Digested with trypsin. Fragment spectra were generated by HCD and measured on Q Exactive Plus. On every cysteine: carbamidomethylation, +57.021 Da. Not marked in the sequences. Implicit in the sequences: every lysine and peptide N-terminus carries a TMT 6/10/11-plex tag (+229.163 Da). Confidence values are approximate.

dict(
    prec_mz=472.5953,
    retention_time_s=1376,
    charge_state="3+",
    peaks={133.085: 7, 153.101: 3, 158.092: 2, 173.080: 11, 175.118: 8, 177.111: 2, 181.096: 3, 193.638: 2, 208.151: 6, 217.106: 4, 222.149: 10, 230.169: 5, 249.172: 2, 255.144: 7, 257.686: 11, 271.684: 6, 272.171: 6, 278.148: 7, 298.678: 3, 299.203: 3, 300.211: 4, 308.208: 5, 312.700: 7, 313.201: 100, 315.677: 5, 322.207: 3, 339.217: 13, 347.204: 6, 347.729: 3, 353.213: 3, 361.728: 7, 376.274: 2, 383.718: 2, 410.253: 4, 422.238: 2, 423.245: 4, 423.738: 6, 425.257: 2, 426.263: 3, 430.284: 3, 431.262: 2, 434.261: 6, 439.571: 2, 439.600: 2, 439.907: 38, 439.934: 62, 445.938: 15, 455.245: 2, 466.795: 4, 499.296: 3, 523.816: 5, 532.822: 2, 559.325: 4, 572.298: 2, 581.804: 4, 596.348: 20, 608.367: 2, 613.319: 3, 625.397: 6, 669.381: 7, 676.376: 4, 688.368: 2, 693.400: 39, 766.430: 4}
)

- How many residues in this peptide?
  Residues: 10.

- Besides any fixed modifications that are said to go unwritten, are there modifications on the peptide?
  Yes. Present: phosphorylation on T4.

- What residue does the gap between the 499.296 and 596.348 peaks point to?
  The peaks are 97.052 apart, matching proline (P) with residue mass 97.053.

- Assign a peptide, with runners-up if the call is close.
  1) RGVT[Phospho]PPLNPR: 99%

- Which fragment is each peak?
  158.092 y1-17, 175.118 y1, 193.638 b1^2+, 222.149 b2^2+, 230.169 whole tag, 255.144 y2-17, 271.684 b3^2+, 272.171 y2, 298.678 y5^2+, 313.201 b4-98^2+, 347.204 y6^2+, 361.728 b5-98^2+, 410.253 b6-98^2+, 422.238 int PPLN, 426.263 b2-17, 439.934 precursor-98^3+, 466.795 b7-98^2+, 499.296 y4, 523.816 b8-98^2+, 596.348 y5, 625.397 b4-98, 676.376 y6-17, 693.400 y6

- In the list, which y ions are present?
  y1, y2, y4, y5 and y6.